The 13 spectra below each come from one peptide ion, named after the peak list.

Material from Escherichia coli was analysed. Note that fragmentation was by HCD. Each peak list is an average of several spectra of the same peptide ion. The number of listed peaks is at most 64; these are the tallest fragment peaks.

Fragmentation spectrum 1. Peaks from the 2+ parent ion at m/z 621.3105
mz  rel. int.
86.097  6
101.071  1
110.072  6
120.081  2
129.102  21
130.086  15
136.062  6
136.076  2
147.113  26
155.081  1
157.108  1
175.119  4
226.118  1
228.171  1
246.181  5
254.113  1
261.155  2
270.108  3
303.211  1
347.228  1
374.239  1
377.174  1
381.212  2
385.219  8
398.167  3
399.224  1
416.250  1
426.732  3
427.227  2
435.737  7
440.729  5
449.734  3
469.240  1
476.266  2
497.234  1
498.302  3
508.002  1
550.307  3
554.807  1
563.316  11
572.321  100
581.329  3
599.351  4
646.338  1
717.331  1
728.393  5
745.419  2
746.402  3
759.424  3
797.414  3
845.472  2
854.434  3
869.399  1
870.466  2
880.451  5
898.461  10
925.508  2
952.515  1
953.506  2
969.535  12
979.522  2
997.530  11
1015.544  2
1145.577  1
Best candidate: RLDITES(ph)TVK
How sure: 95%
Share of listed intensity explained: 65%; Bond coverage: 7 of 9; Taxon: Escherichia coli; Residues the ladder does not order: R1-D3
Annotated peaks: 86.097 is Imm-L/I; 129.102 is y1-H2O; 130.086 is y1-NH3; 147.113 is y1; 228.171 is y2-H2O; 246.181 is y2; 347.228 is y3; 385.219 is b3; 416.250 is y4-H3PO4; 449.734 is b8-H3PO4 2+; 498.302 is b4; 572.321 is precursor-H3PO4 2+; 599.351 is b5; 646.338 is y6-H3PO4; 728.393 is b6; 759.424 is y7-H3PO4; 797.414 is b7-H3PO4; 898.461 is b8-H3PO4; 997.530 is b9-H3PO4

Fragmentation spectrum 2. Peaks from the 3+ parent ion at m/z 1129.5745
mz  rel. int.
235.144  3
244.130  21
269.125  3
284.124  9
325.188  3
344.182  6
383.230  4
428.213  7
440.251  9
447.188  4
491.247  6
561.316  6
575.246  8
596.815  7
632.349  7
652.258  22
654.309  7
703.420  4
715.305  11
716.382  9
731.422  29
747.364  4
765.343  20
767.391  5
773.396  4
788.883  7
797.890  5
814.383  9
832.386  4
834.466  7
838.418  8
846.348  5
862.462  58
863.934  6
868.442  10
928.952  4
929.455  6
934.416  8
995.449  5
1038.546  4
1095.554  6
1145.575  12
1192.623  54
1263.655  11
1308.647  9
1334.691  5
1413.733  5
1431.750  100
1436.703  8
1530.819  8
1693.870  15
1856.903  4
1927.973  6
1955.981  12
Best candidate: RQYIAVMPGEYQGTVYVPAAPGGITLYGTGEK
How sure: 99%
Share of listed intensity explained: 75%; Bond coverage: 19 of 31; Taxon: Escherichia coli; Residues the ladder does not order: R1-I4, P8-E10, V15-Y16, P21-G22, G23-I24, G28-K32
Annotated peaks: 284.124 is int. PGE; 325.188 is int. PGGI; 447.188 is int. PGEY; 491.247 is y5; 561.316 is b4; 575.246 is int. PGEYQ; 596.815 is y12 2+; 632.349 is b5; 654.309 is y6; 703.420 is a6; 716.382 is y15 2+; 731.422 is b6; 747.364 is b13 2+; 767.391 is y7; 788.883 is b14-H2O 2+; 797.890 is b14 2+; 834.466 is a7; 838.418 is b15-H2O 2+; 862.462 is b7; 868.442 is y8; 928.952 is b16 2+; 929.455 is b16 2+ 13C; 1038.546 is y10; 1145.575 is b10; 1192.623 is y12; 1263.655 is y13; 1308.647 is b11; 1334.691 is y14; 1431.750 is y15; 1436.703 is b12; 1530.819 is y16; 1693.870 is precursor 2+; 1856.903 is b16; 1927.973 is a17; 1955.981 is b17

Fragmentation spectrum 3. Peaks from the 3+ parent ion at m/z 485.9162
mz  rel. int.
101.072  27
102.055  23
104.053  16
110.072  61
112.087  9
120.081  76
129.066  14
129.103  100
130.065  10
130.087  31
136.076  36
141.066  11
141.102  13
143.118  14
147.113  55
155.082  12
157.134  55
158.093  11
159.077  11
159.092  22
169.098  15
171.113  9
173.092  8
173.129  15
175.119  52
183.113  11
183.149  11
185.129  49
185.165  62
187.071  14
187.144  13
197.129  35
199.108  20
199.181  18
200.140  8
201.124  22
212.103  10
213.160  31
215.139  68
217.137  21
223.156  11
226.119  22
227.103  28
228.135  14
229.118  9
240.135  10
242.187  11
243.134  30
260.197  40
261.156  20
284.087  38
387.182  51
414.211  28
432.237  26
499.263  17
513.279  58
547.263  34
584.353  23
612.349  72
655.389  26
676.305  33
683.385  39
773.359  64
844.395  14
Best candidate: RQEVVAPEDAWR
How sure: 99%
Share of listed intensity explained: 34%; Bond coverage: 8 of 11; Taxon: Escherichia coli; Residues the ladder does not order: R1-E3, A10-W11
Annotated peaks: 101.072 is Imm-Q; 102.055 is Imm-E; 112.087 is Imm-R-NH3; 158.093 is y1-NH3; 159.092 is Imm-W; 175.119 is y1; 387.182 is y6 2+; 414.211 is b3; 432.237 is y3; 513.279 is b4; 547.263 is y4; 584.353 is a5; 612.349 is b5; 655.389 is a6; 676.305 is y5; 683.385 is b6; 773.359 is y6; 844.395 is y7

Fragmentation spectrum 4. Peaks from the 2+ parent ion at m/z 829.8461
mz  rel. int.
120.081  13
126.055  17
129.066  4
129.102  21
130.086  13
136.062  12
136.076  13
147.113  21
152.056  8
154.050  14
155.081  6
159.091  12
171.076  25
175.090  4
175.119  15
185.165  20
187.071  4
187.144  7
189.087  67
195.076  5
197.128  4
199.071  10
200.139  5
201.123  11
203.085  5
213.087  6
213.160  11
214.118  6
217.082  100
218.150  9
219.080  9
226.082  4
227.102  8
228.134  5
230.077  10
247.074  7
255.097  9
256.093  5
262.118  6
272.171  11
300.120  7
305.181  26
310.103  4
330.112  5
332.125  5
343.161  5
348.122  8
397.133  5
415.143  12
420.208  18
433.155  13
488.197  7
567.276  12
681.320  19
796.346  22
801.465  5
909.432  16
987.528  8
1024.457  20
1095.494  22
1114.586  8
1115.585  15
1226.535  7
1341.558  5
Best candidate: SETDMADLDNFDSAK
How sure: 99%
Share of listed intensity explained: 65%; Bond coverage: 13 of 14; Residues the ladder does not order: S1-E2
Annotated peaks: 120.081 is Imm-F; 129.102 is y1-H2O; 130.086 is y1-NH3; 147.113 is y1; 175.090 is int. MA-CO; 187.071 is int. AD; 189.087 is a2; 199.071 is b2-H2O; 200.139 is y2-H2O; 201.123 is y2-NH3; 203.085 is int. MA; 217.082 is b2; 218.150 is y2; 219.080 is int. DM-CO; 230.077 is int. DN; 247.074 is int. DM; 262.118 is int. NF; 300.120 is b3-H2O; 305.181 is y3; 330.112 is int. TDM-H2O; 343.161 is int. LDN; 348.122 is int. TDM; 415.143 is b4-H2O; 420.208 is y4; 433.155 is b4; 567.276 is y5; 681.320 is y6; 796.346 is y7; 909.432 is y8; 1024.457 is y9; 1095.494 is y10; 1226.535 is y11; 1341.558 is y12

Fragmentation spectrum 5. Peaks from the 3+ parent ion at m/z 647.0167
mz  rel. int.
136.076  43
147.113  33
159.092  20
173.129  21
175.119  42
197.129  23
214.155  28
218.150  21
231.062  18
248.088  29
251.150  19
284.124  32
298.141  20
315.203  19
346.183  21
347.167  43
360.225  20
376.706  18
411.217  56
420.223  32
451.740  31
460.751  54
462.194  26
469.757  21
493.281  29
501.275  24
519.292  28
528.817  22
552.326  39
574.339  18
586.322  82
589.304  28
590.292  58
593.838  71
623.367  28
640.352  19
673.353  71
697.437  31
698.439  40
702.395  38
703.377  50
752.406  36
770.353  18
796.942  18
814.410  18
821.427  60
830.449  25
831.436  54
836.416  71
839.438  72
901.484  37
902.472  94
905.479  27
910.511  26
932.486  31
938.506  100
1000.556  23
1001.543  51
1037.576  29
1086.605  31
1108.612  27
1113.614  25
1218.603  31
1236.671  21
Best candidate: RQPAVAESVVAQIKDGN(deam)R
How sure: 99%
Share of listed intensity explained: 50%; Bond coverage: 12 of 17; Taxon: Escherichia coli; Residues the ladder does not order: R1-V5, G16-N17
Annotated peaks: 175.119 is y1; 347.167 is y3; 376.706 is b7 2+; 411.217 is b8-H2O 2+; 420.223 is b8 2+; 451.740 is y8 2+; 460.751 is b9-H2O 2+; 462.194 is y4; 469.757 is b9 2+; 501.275 is y9 2+; 519.292 is b10 2+; 552.326 is b5; 590.292 is y5; 623.367 is b6; 703.377 is y6; 752.406 is b7; 796.942 is b15 2+; 814.410 is y7-NH3; 821.427 is b8-H2O; 831.436 is y7; 839.438 is b8; 902.472 is y8; 910.511 is a9; 938.506 is b9; 1001.543 is y9; 1037.576 is b10; 1108.612 is b11; 1236.671 is b12

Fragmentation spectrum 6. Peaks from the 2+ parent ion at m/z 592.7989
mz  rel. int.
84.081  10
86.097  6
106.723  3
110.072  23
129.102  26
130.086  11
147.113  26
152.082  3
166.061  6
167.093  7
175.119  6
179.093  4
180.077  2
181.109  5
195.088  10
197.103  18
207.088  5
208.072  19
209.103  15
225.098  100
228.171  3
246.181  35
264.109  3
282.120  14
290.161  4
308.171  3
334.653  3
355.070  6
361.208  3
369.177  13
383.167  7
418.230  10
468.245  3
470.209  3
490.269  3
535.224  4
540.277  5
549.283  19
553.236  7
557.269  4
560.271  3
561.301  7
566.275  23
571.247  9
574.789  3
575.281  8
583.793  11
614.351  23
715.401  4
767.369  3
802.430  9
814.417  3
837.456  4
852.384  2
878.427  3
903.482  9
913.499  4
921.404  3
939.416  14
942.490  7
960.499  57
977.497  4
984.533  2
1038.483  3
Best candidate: SHGTSTPVGDVK
How sure: 99%
Share of listed intensity explained: 76%; Bond coverage: 11 of 11; Taxon: Escherichia coli; Residues the ladder does not order: none
Annotated peaks: 84.081 is Imm-K-NH3; 110.072 is Imm-H; 129.102 is y1-H2O; 130.086 is y1-NH3; 147.113 is y1; 167.093 is int. HG-CO; 195.088 is int. HG; 197.103 is a2; 207.088 is b2-H2O; 225.098 is b2; 228.171 is y2-H2O; 246.181 is y2; 264.109 is b3-H2O; 282.120 is b3; 334.653 is b7 2+; 361.208 is y3; 369.177 is int. PVGD; 383.167 is b4; 418.230 is y4; 468.245 is int. PVGDV; 540.277 is y11-H2O 2+; 549.283 is y11 2+; 553.236 is b6-H2O; 571.247 is b6; 583.793 is precursor-H2O 2+; 614.351 is y6; 715.401 is y7; 767.369 is b8; 802.430 is y8; 903.482 is y9; 921.404 is b10-H2O; 939.416 is b10; 942.490 is y10-H2O; 960.499 is y10; 1038.483 is b11

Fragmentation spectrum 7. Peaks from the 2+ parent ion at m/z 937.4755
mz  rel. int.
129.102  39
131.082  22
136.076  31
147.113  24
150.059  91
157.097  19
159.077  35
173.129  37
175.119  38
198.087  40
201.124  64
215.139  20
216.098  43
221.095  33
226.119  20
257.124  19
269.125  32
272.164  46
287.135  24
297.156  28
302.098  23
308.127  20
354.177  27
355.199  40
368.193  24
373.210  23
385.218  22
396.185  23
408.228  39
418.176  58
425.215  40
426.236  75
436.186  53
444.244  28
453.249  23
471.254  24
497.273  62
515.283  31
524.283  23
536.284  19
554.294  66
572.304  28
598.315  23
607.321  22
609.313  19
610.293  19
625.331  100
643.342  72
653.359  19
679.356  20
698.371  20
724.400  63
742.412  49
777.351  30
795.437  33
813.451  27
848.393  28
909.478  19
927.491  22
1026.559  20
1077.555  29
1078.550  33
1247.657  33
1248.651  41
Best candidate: SLATAAGAVAGGVAGQGVQSAM
How sure: 99%
Share of listed intensity explained: 67%; Bond coverage: 16 of 21; Taxon: Escherichia coli; Residues the ladder does not order: S1-L2, G15-V18
Annotated peaks: 129.102 is int. GV-CO; 131.082 is int. SA-CO; 150.059 is y1; 157.097 is int. GV; 159.077 is int. SA; 173.129 is a2; 198.087 is int. QS-H2O; 201.124 is b2; 216.098 is int. QS; 221.095 is y2; 257.124 is int. AGQ; 269.125 is int. QSA-H2O; 272.164 is b3; 287.135 is int. QSA; 308.127 is y3; 355.199 is b4-H2O; 373.210 is b4; 418.176 is y4-H2O; 426.236 is b5-H2O; 436.186 is y4; 444.244 is b5; 497.273 is b6-H2O; 515.283 is b6; 554.294 is b7-H2O; 572.304 is b7; 625.331 is b8-H2O; 643.342 is b8; 724.400 is b9-H2O; 742.412 is b9; 777.351 is y8; 795.437 is b10-H2O; 813.451 is b10; 848.393 is y9; 909.478 is b12-H2O; 927.491 is b12; 1026.559 is b13

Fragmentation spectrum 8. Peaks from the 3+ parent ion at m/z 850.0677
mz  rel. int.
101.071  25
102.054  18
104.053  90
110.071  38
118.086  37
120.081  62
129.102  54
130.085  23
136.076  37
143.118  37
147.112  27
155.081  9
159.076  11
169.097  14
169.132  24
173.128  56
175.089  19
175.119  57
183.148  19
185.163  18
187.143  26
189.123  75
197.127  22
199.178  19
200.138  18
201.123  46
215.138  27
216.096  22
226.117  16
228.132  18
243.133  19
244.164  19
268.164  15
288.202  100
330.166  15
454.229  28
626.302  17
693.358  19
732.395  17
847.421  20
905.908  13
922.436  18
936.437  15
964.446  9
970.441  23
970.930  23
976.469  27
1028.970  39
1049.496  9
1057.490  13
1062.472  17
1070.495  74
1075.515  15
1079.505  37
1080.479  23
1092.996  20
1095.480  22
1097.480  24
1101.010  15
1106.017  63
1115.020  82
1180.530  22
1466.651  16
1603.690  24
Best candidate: SLEANNGHDGTWIAHPGLADTAMAV
How sure: 90%
Share of listed intensity explained: 42%; Bond coverage: 9 of 24; Taxon: Escherichia coli; Residues the ladder does not order: S1-L2, A4-A14, P16-D20
Annotated peaks: 102.054 is Imm-E; 104.053 is Imm-M; 110.071 is Imm-H; 118.086 is y1; 173.128 is a2; 189.123 is y2; 201.123 is b2; 268.164 is int. PGL; 330.166 is b3; 454.229 is int. PGLAD; 1028.970 is b20 2+; 1070.495 is b21-H2O 2+; 1079.505 is b21 2+; 1101.010 is y22-H2O 2+; 1106.017 is b22-H2O 2+; 1115.020 is b22 2+; 1180.530 is b23 2+; 1466.651 is b14; 1603.690 is b15

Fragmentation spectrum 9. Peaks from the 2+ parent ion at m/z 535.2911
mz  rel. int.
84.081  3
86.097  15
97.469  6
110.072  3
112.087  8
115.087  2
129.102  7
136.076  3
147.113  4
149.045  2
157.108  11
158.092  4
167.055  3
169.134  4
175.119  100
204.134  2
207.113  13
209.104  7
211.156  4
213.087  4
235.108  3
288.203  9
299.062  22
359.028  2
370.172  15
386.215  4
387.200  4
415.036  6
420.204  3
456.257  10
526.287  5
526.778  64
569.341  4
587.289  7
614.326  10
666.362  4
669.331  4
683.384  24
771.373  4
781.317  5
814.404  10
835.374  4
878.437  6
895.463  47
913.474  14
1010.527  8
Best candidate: RVAELNPDR
How sure: 99%
Share of listed intensity explained: 71%; Bond coverage: 6 of 8; Taxon: Escherichia coli; Residues the ladder does not order: A3-E4, P7-D8
Annotated peaks: 86.097 is Imm-L/I; 112.087 is Imm-R-NH3; 157.108 is y1-H2O; 158.092 is y1-NH3; 175.119 is y1; 213.087 is int. PD; 370.172 is y3-NH3; 387.200 is y3; 456.257 is b4; 526.287 is precursor-H2O 2+; 526.778 is precursor-NH3 2+; 569.341 is b5; 614.326 is y5; 666.362 is b6-NH3; 683.384 is b6; 814.404 is y7; 878.437 is b8-NH3; 895.463 is b8; 913.474 is y8

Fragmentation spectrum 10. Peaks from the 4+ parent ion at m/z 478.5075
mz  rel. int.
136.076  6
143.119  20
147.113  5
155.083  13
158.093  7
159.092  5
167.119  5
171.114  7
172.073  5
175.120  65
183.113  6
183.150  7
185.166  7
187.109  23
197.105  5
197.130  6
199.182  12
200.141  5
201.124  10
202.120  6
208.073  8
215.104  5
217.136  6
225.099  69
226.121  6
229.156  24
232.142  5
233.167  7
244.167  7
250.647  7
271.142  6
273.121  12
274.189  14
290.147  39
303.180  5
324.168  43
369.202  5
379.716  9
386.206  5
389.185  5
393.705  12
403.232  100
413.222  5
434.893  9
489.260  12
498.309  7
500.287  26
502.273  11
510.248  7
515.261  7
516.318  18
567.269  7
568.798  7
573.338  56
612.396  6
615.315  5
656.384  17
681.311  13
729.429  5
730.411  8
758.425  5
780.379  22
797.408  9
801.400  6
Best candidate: SHVWGNVKLDTTGLIDR
How sure: 99%
Share of listed intensity explained: 61%; Bond coverage: 14 of 16; Taxon: Escherichia coli; Residues the ladder does not order: S1-H2, L9-D10
Annotated peaks: 143.119 is int. GL-CO; 158.093 is y1-NH3; 159.092 is Imm-W; 171.114 is int. GL; 172.073 is int. GN; 175.120 is y1; 197.105 is a2; 202.120 is y3 2+; 225.099 is b2; 271.142 is int. GNV; 273.121 is y2-NH3; 290.147 is y2; 324.168 is b3; 386.206 is y3-NH3; 403.232 is y3; 413.222 is b11 3+; 498.309 is y4-H2O; 502.273 is y9 2+; 510.248 is b4; 516.318 is y4; 567.269 is b5; 568.798 is b10 2+; 573.338 is y5; 681.311 is b6; 780.379 is b7

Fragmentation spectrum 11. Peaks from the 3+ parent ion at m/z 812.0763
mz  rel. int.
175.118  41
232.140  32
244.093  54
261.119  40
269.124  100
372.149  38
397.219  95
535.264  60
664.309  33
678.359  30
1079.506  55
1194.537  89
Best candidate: RKTEALIFGSHDNSTLEMTQR
How sure: 90%
Share of listed intensity explained: 46%; Bond coverage: 5 of 20; Taxon: Escherichia coli; Residues the ladder does not order: R1-H11, N13-L16, M18-Q20
Annotated peaks: 175.118 is y1; 535.264 is y4; 664.309 is y5; 678.359 is b12 2+; 1079.506 is y9; 1194.537 is y10

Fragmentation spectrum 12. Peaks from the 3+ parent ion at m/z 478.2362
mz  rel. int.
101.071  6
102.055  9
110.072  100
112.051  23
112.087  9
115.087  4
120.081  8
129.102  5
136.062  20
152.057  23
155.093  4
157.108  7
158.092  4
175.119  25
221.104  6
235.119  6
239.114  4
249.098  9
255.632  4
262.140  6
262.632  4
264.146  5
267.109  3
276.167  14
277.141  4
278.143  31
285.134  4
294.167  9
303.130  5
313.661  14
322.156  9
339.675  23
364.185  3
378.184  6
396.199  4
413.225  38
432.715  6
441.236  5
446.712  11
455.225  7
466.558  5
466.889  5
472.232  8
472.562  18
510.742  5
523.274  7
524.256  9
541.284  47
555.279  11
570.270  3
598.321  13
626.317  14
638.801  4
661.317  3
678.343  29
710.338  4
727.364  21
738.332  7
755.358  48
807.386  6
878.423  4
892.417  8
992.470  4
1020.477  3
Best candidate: RHFNAEHQHTR
How sure: 99%
Share of listed intensity explained: 82%; Bond coverage: 10 of 10; Taxon: Escherichia coli; Residues the ladder does not order: none
Annotated peaks: 101.071 is Imm-Q; 102.055 is Imm-E; 110.072 is Imm-H; 112.087 is Imm-R-NH3; 120.081 is Imm-F; 157.108 is y1-H2O; 158.092 is y1-NH3; 175.119 is y1; 221.104 is int. HT-H2O; 239.114 is int. HT; 249.098 is int. EH-H2O; 262.140 is y4-H2O 2+; 262.632 is y4-NH3 2+; 267.109 is int. EH; 276.167 is y2; 277.141 is b2-NH3; 278.143 is b4 2+; 285.134 is int. HF; 294.167 is b2; 313.661 is b5 2+; 339.675 is y5 2+; 378.184 is b6 2+; 396.199 is y3-NH3; 413.225 is y3; 441.236 is b3; 446.712 is b7 2+; 472.232 is precursor-H2O 3+; 472.562 is precursor-NH3 3+; 510.742 is b8 2+; 523.274 is y4-H2O; 524.256 is y4-NH3; 541.284 is y4; 555.279 is b4; 570.270 is y9 2+; 598.321 is a5; 626.317 is b5; 638.801 is y10 2+; 661.317 is y5-NH3; 678.343 is y5; 727.364 is a6; 738.332 is b6-NH3; 755.358 is b6; 807.386 is y6; 878.423 is y7; 892.417 is b7; 992.470 is y8; 1020.477 is b8

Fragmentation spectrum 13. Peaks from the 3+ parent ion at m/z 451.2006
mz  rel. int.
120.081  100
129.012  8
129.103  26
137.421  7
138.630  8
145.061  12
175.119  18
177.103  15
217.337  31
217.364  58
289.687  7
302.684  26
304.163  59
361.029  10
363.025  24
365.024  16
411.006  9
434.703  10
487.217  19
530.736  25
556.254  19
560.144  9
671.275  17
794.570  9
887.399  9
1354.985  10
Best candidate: SGFSSSKDHDER
How sure: 99%
Share of listed intensity explained: 46%; Bond coverage: 6 of 11; Residues the ladder does not order: S1-G2, S5-K7, D8-D10
Annotated peaks: 120.081 is Imm-F; 145.061 is b2; 175.119 is y1; 304.163 is y2; 434.703 is y7-H2O 2+; 487.217 is y8 2+; 530.736 is y9 2+; 671.275 is y5